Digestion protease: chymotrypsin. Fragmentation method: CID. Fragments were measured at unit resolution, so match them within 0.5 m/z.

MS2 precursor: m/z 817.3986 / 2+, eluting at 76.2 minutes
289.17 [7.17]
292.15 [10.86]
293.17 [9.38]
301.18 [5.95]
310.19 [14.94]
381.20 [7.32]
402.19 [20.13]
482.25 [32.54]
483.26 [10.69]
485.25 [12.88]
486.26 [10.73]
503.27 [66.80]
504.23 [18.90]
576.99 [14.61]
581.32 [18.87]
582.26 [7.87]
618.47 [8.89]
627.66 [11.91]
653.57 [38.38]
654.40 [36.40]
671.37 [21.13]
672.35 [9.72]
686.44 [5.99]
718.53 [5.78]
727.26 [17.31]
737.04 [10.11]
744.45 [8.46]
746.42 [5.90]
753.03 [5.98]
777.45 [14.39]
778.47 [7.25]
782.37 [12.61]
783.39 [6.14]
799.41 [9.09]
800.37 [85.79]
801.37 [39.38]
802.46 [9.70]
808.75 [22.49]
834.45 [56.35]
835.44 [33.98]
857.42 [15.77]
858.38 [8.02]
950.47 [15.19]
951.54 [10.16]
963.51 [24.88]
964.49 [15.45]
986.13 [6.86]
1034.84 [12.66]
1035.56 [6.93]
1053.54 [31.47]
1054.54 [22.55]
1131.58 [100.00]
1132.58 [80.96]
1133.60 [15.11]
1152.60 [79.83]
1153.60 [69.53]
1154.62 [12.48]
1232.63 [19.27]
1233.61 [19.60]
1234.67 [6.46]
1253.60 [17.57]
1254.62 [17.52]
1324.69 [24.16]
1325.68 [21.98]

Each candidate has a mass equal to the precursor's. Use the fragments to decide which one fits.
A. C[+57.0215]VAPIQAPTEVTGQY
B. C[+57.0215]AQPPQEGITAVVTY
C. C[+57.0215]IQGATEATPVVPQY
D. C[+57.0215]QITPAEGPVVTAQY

Answer: D
Series b and y, matched ions: 2 for A, 2 for B, 4 for C and 20 for D.

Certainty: 0.99
Peak annotations:
289.17: b2
292.15: y2-H2O
310.19: y2
381.20: y3
402.19: b3
482.25: y4
483.26: y4+i
485.25: b4-H2O
503.27: b4
504.23: b4+i
581.32: y5
671.37: b6
672.35: b6+i
777.45: y7
778.47: y7+i
782.37: b7-H2O
800.37: b7
801.37: b7+i
808.75: precursor-H2O^2
834.45: y8
835.44: y8+i
857.42: b8
858.38: b8+i
963.51: y9
964.49: y9+i
1035.56: b10-H2O
1053.54: b10
1054.54: b10+i
1131.58: y11
1132.58: y11+i
1152.60: b11
1153.60: b11+i
1232.63: y12
1253.60: b12
1324.69: b13
1325.68: b13+i